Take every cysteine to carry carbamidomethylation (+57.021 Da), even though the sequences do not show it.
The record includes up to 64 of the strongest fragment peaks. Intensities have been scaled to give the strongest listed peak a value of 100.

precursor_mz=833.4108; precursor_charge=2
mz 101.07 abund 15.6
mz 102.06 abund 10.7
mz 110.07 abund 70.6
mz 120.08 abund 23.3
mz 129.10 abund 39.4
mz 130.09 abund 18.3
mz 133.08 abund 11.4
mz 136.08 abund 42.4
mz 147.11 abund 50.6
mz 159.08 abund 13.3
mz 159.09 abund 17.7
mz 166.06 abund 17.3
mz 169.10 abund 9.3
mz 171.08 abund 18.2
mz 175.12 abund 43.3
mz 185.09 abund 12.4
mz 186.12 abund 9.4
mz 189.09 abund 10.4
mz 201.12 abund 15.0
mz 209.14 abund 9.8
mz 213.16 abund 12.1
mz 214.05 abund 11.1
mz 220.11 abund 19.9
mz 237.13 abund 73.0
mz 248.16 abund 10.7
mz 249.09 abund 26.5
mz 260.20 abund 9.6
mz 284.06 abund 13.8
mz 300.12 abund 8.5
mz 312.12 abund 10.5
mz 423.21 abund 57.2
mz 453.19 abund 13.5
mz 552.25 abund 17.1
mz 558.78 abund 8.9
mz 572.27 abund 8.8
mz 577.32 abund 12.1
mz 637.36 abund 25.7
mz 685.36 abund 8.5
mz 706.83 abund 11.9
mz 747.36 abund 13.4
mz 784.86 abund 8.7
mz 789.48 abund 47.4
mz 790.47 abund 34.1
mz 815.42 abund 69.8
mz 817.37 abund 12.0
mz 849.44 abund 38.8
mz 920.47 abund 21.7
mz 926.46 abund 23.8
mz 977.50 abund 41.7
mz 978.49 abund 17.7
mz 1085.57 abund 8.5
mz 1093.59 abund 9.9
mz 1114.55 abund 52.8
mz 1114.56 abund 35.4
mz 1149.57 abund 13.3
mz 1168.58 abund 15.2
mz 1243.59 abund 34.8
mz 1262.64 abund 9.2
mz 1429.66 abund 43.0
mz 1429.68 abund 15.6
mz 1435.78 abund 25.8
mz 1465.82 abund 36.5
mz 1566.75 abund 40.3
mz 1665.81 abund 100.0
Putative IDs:
* VHWEHGAPDVSLYR (almost certain, 99%)
Elemental formula: C76H108N22O21
Precursor mass error: +0.7 ppm
Intensity explained: 46%
Backbone bonds with an ion: 9 of 13
Protein match: Collagen alpha-1(XII) chain (col12a1a, A0AB32TBL0)
Position in protein: 1673-1686
Protein's organism: Danio rerio
Precursor neutral mass: 1664.807 Da
Order not shown by the fragments: P8-D9, V10-Y13
Peak assignments: 102.06 [immonium E]; 110.07 [immonium H]; 136.08 [immonium Y]; 159.09 [immonium W]; 175.12 [y1]; 209.14 [a2]; 237.13 [b2]; 423.21 [b3]; 453.19 [int. HWE]; 552.25 [b4]; 637.36 [y5]; 706.83 [y12-NH3^2]; 817.37 [b7]; 849.44 [y7]; 920.47 [y8]; 977.50 [y9]; 1114.56 [y10]; 1243.59 [y11]; 1429.68 [y12]; 1566.75 [y13]; 1665.81 [p]

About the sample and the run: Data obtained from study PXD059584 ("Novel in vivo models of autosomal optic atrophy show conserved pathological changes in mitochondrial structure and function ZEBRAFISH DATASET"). The sample was obtained from Danio rerio. Sample conditions: material: larval heads. Digestion protease: trypsin. The instrument was Q Exactive. Peaks come from MaxQuant's processed lists, in which most multiply charged fragments are given as 1+.